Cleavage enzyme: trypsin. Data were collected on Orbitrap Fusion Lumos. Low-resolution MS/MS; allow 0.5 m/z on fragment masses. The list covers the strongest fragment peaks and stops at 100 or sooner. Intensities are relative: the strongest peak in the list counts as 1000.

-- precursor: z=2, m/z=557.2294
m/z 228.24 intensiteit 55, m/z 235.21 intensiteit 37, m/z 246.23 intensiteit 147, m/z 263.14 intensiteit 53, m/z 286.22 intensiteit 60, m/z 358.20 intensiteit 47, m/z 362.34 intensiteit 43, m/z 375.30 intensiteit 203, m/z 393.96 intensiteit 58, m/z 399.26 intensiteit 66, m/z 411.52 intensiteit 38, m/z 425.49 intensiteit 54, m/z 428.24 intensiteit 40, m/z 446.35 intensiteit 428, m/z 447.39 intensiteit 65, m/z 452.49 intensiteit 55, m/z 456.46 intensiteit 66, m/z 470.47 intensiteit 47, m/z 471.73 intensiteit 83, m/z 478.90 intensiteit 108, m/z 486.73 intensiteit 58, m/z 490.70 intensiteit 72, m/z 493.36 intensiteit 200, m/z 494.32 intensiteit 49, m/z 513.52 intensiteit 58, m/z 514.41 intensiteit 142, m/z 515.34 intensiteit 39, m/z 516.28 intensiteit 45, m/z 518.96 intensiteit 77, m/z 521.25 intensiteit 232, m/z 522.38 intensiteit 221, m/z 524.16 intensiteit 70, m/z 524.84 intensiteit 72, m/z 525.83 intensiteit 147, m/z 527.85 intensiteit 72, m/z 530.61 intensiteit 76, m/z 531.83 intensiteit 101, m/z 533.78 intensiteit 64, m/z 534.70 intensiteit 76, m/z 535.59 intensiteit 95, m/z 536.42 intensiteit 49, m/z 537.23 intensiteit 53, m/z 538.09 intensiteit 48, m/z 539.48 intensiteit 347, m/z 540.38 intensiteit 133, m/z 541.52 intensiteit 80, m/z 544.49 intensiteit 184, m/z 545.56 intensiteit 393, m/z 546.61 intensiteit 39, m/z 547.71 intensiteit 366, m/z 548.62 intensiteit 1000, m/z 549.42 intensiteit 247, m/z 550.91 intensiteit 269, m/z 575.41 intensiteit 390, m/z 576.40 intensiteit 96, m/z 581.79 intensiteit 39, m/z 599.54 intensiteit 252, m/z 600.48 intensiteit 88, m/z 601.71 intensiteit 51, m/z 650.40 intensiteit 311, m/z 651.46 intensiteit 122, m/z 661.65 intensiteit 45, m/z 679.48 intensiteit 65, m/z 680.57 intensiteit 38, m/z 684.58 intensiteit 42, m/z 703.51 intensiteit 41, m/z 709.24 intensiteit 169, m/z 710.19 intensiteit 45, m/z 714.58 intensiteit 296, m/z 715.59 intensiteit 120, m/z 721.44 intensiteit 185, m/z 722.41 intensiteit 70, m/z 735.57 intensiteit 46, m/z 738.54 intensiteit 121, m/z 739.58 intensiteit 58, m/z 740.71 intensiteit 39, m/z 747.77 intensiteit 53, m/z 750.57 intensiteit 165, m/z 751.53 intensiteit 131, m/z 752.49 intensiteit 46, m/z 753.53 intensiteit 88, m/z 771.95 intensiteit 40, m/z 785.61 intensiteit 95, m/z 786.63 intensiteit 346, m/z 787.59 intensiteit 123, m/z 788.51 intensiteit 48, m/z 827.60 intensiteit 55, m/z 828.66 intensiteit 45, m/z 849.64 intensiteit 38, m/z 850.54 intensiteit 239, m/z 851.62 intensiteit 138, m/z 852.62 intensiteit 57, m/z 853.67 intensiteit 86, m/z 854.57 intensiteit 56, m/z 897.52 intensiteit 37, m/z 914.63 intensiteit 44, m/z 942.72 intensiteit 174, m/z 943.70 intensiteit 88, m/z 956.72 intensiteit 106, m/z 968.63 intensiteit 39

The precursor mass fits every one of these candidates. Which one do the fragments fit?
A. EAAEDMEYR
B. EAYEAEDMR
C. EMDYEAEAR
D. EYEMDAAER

(C)

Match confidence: 99%
Peak labels: 548.62 is precursor-18^2 | 446.35 is y4 | 575.41 is y5 | 650.40 is b5-18 | 521.25 is b4-18 | 375.30 is y3 | 721.44 is y6-17 or b6-18 | 246.23 is y2 | 651.46 is b5-18 iso1 | 738.54 is y6 | 576.40 is y5 iso1 | 447.39 is y4 iso1 | 739.58 is y6 iso1 | 228.24 is y2-18